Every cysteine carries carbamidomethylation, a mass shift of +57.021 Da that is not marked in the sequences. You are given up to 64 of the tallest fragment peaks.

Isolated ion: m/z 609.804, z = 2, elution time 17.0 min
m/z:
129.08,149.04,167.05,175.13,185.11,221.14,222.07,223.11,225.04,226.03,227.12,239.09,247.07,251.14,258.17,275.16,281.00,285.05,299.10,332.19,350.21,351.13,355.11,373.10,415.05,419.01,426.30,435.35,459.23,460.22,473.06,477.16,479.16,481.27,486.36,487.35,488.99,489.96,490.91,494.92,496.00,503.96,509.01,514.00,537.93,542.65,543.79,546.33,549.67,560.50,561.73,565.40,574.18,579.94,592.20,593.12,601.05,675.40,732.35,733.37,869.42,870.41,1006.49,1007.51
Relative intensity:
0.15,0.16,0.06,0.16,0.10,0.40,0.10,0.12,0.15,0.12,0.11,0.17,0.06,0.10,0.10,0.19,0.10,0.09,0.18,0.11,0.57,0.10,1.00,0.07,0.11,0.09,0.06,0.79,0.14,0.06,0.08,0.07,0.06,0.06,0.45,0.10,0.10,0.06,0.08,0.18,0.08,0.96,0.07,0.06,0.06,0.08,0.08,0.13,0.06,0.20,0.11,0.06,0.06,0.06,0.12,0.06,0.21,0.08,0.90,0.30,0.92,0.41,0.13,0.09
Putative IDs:
1. VLHHGENAGER | secure
Elemental formula: C50H79N19O17
Bond coverage: 7 of 10
Source protein: Uncharacterized protein (Tb10.61.0190, Q387Q6)
Organism: Trypanosoma brucei
Precursor neutral mass: 1217.593 Da
Annotation:
ion	m/z
y(1)	175.13
a(2)	185.11
b(3)-18	332.19
b(3)	350.21
b(3)+i	351.13
y(8)-18^2	426.30
y(8)^2	435.35
a(4)	459.23
b(4)	487.35
y(9)^2	503.96
y(5)	546.33
y(10)^2	560.50
prec-18^2	601.05
y(6)	675.40
y(7)	732.35
y(7)+i	733.37
y(8)	869.42
y(8)+i	870.41
y(9)	1006.49
y(9)+i	1007.51

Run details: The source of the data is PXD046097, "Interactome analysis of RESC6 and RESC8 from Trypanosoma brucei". Taxonomy: Trypanosoma brucei. Conditions of this sample: strain: procyclic form 29-13; material: mitochondrial extract; extract: streptavidin pulldown of biotinylated proteins; genotype: RESC6-TurboID, RESC14 RNAi. Proteins were proteolysed with trypsin. The measurements used Orbitrap Fusion Lumos as the mass spectrometer and HCD for fragmentation. Fragments were measured at unit resolution, so match them within 0.5 m/z.